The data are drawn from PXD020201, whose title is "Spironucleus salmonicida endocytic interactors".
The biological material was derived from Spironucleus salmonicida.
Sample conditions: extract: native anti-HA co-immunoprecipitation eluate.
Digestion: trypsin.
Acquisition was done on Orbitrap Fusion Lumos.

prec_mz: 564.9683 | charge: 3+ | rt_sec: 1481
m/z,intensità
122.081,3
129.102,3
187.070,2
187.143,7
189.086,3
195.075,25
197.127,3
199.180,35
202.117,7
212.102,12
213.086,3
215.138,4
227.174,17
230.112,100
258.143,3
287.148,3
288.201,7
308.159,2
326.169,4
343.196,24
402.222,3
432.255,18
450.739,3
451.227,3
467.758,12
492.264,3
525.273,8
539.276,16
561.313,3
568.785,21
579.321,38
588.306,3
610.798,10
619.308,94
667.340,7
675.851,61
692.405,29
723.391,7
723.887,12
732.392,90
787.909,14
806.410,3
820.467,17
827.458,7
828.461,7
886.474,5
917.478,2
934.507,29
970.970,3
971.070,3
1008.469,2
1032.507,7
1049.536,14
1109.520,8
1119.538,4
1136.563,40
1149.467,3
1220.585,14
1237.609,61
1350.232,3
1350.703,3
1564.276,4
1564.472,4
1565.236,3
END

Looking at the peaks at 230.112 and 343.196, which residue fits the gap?
It works out to 113.084, which fits leucine or isoleucine (L/I) (residue mass 113.084).

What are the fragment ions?
y3 +REK 432.255; y4 +F 579.321; y5 +L 692.405; y6 +Q 820.467; y7 +N 934.507; y7++ 467.758; y8 +D 1049.536; y8++ 525.273; y9 +S 1136.563; y9++ 568.785; y10 +T 1237.609; y10++ 619.308; y11 +I 1350.703; y11++ 675.851; y12++ +L 732.392; b2 +TQ 230.112; b3 +L 343.196; y1-H2O 129.102; y2-H2O 258.143; y4-H2O 561.313; y6-NH3++ 402.222; y7-NH3 917.478; y8-NH3 1032.507; y9-NH3 1119.538; y10-NH3 1220.585; y10-NH3++ 610.798; y11-NH3++ 667.340; y12-H2O++ 723.391; y13-NH3++ 787.909; b2-H2O 212.102; b2-NH3 213.086; b3-NH3 326.169; a2 202.117; IT-CO internal 187.143; TS internal 189.086; IT-H2O internal 197.127; LI-CO internal 199.180; IT internal 215.138; LI internal 227.174; y12-H2O++ iso1 723.887

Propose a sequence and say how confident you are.
TQLITSDNQLFREK, probability 0.99

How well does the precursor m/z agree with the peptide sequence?
The mass error is -0.7 ppm, as the calculated m/z is 564.9687.

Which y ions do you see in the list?
y3, y4, y5, y6, y7, y8, y9, y10, y11 and y12.